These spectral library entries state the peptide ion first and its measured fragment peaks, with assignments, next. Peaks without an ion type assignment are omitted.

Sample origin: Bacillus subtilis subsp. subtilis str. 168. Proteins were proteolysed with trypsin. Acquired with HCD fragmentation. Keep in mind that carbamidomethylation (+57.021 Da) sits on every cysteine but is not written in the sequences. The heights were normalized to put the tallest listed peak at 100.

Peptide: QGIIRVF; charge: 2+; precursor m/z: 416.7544
101.071 9 a1
112.086 9 Imm-R-17
120.080 40 Imm-F
166.085 17 y1
168.076 34 b2-18
169.060 12 b2-17
186.087 6 b2
265.152 7 y2
270.191 11 int IR
275.675 12 b5-18(2+)
281.159 7 b3-18
282.140 6 b3-17
284.680 18 b5(2+)
334.214 26 b6(2+)
383.274 5 int IIR
394.240 4 b4-18
404.227 10 y3-17
407.748 56 precursor-18(2+)
421.253 68 y3
534.337 100 y4
551.327 26 b5-17
647.421 29 y5
704.442 33 y6
Estimated probability: 0.99

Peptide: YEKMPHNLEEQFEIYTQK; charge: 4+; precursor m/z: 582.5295
101.071 15 Imm-Q
102.055 26 Imm-E
110.071 13 Imm-H
120.081 92 Imm-F
129.102 100 y1-18
130.086 11 y1-17
136.075 56 Imm-Y
147.112 18 y1
200.139 11 int NL-28
215.138 12 int LE-28
228.134 8 int NL
230.112 11 int TQ
243.133 6 int LE
257.160 8 y2-18
258.143 19 y2-17
265.117 22 a2
275.170 9 y2
277.117 9 int FE
293.112 12 b2
376.218 21 y3
450.703 6 b7(2+)
539.281 30 y4
552.246 7 b4
571.765 6 b9(2+)
636.285 9 b10(2+)
652.365 26 y5
781.402 14 y6
928.475 6 y7
Estimated probability: 0.99

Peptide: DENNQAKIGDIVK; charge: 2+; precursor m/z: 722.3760
101.071 39 Imm-Q
129.102 76 y1-18
130.086 69 y1-17
147.112 100 y1
173.054 19 int GD
217.080 47 a2
228.168 13 y2-18
229.091 11 int NN
245.075 43 b2
246.180 64 y2
286.138 29 int IGD
357.148 7 int NNQ
359.118 12 b3
359.262 27 y3
473.161 26 b4
531.311 52 y5
584.190 14 b5-17
601.218 20 b5
626.382 15 y6-18
644.394 62 y6
655.229 22 b6-17
672.259 23 b6
713.855 13 precursor-17(2+)
772.491 39 y7
843.525 54 y8
913.435 23 b8
954.558 12 y9-17
971.581 13 y9
1198.554 6 b11
Estimated probability: 0.99

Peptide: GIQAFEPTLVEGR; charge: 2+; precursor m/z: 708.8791
101.071 37 Imm-Q
102.055 24 Imm-E
120.080 100 Imm-F
143.117 37 a2
171.112 26 b2
232.141 14 y2
299.170 31 b3
771.434 77 y7
900.476 33 y8
1047.544 40 y9
1118.582 29 y10
Estimated probability: 0.99

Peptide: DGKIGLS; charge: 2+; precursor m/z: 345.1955
106.050 100 y1
145.060 10 a2
173.055 7 b2
201.123 11 y2-18
283.139 21 b3-18
301.150 9 b3
396.223 27 b4-18
414.234 9 b4
453.245 12 b5-18
471.255 46 b5
556.344 7 y6-18
584.339 9 b6
Estimated probability: 0.95

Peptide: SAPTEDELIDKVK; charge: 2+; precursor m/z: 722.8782
102.055 12 Imm-E
129.102 100 y1-18
130.085 13 y1-17
131.081 12 a2
147.112 14 y1
228.133 14 a3
246.180 6 y2
310.138 6 int PTE-18
328.149 4 int PTE
358.160 5 int DEL
374.275 12 y3
443.175 10 int PTED
489.299 12 y4
572.219 5 int PTEDE
602.387 5 y5
643.843 28 y11(2+)
644.344 28 y11(2+) 13C
685.299 9 int PTEDEL
844.514 4 y7
959.523 14 y8
1088.573 19 y9
1189.632 20 y10
Estimated probability: 0.99